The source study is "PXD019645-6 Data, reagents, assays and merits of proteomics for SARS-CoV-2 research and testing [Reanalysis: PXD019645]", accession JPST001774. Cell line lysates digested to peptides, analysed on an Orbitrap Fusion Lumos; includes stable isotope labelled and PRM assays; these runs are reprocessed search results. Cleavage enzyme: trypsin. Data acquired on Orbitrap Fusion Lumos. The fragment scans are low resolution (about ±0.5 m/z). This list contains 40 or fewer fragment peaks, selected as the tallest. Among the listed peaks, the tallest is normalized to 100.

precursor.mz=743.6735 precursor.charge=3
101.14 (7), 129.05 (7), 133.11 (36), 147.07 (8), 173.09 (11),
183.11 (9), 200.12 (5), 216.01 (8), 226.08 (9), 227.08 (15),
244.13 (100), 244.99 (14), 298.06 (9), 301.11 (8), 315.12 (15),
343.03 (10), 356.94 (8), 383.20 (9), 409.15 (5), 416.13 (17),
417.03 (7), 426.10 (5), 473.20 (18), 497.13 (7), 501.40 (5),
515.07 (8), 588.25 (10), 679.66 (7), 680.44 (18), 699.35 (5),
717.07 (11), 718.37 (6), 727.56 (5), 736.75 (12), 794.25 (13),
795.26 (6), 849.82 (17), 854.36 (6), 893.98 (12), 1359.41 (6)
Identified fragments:
147.07 y1+
416.13 y4+
473.20 y5+
588.25 y6+
717.07 y7+
854.36 y8+
736.75 y13++
794.25 y14++
244.13 b2+
343.03 b3+
515.07 b5+
129.05 y1-H2O+
200.12 y2-H2O+
301.11 y3-H2O+
226.08 b2-H2O+
426.10 b4-H2O+
497.13 b5-H2O+
216.01 a2+
315.12 a3+
Best candidate: DQVTAQDIFQDNHEDGPTAK
Match confidence: 0.99
PTMs: none
Calculated mass: 2227.9982 Da
Mass error: +0.2 ppm
Share of listed intensity explained: 56%
Bond coverage: 11 of 19
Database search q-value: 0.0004
Precursor neutral mass: 2227.999 Da
Residues the ladder does not order: D1-Q2, T4-A5, I8-N12, P17-A19